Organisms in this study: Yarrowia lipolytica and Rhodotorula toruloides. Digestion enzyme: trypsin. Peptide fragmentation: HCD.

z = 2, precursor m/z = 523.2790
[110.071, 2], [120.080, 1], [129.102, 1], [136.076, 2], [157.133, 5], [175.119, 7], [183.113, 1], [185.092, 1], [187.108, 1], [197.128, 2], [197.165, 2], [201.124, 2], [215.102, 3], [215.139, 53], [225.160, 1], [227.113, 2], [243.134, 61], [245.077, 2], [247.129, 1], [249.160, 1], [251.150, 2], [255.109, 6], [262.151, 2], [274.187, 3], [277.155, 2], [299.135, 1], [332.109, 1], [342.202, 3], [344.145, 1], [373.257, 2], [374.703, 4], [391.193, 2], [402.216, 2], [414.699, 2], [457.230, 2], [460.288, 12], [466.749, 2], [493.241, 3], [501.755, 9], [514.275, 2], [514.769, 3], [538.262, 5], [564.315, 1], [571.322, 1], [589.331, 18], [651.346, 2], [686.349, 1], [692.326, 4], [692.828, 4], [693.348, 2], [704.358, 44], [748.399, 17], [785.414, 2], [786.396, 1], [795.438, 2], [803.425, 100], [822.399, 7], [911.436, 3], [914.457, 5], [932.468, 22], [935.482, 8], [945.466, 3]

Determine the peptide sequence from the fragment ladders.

Precursor neutral mass is 1044.543 Da (m/z 523.2790, charge state 2+).

In the y series, reading runs from the C-terminus and begins at water plus a proton (19.018):
y1 175.119: +156.101 = R
y2 274.187: +99.068 = V
y3 373.257: +99.070 = V
y4 460.288: +87.031 = S
y5 589.331: +129.043 = E
y6 704.358: +115.027 = D
y7 803.425: +99.067 = V
y8 932.468: +129.043 = E
Final y -> MH+: 113.08 = L/I

Starting from a proton (1.007), the b series reads from the N-terminus:
b2 243.134: +242.127 = a gap that may be E + L/I, or K + N (this step gives no order)
b3 342.202: +99.068 = V
b4 457.230: +115.028 = D

The sequence assigned to this spectrum is LEVDESVVR, and its computed mass is 1044.545 Da. The steps do not tell L from I, so the letters chosen there are not shown by the ladders.

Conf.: firm
Labelled peaks: 803.425 (y7); 243.134 (b2); 215.139 (a2); 704.358 (y6); 932.468 (y8); 589.331 (y5); 460.288 (y4); 175.119 (y1); 914.457 (y8-H2O); 342.202 (b3); 274.187 (y2); 215.102 (int VD); 514.769 (precursor-NH3²⁺); 373.257 (y3); 514.275 (precursor-H2O²⁺); 402.216 (y7²⁺); 245.077 (int DE); 457.230 (b4); 785.414 (y7-H2O); 686.349 (y6-H2O); 571.322 (y5-H2O); 187.108 (int SV); 786.396 (y7-NH3); 344.145 (int EVD); 332.109 (int DES)